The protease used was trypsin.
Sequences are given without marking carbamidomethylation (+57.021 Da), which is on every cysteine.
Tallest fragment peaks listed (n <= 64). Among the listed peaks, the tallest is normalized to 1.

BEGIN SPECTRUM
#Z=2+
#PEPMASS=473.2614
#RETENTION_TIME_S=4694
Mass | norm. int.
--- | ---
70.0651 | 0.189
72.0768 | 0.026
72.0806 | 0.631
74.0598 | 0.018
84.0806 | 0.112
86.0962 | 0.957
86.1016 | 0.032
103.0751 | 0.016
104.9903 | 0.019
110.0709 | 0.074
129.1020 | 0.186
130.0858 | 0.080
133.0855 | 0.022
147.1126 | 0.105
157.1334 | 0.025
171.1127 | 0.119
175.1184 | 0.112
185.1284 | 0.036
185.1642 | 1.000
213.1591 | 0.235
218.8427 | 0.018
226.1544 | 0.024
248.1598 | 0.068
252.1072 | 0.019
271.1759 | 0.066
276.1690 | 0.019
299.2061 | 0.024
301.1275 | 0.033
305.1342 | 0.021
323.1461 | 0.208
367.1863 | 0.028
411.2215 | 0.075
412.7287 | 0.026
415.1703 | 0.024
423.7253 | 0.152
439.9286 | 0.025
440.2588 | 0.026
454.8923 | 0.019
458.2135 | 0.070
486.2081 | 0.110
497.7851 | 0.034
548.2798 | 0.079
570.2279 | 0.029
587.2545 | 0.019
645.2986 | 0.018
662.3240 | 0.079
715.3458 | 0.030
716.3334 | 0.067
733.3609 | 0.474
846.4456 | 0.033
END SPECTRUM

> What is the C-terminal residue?
It is lysine (K).

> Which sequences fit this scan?
1. VIANHYTK (0.99)

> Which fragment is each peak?
y1 at 147.11; y2 at 248.16; y3 at 411.22; y4 at 548.28; y5 at 662.32; y6 at 733.36; y6^2 at 367.19; y7 at 846.45; y7^2 at 423.73; b2 at 213.16; y1-H2O at 129.10; y1-NH3 at 130.09; y5-NH3 at 645.30; y6-H2O at 715.35; y6-NH3 at 716.33; a2 at 185.16; IA-CO internal at 157.13; IA internal at 185.13; NH internal at 252.11; HY internal at 301.13; ANH internal at 323.15; NHY internal at 415.17; ANHY internal at 486.21; imm. V at 72.08; imm. T at 74.06; imm. K-NH3 at 84.08; imm. L/I at 86.10; imm. H at 110.07

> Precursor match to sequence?
Compared with the calculated m/z (473.2613), the error amounts to +0.3 ppm.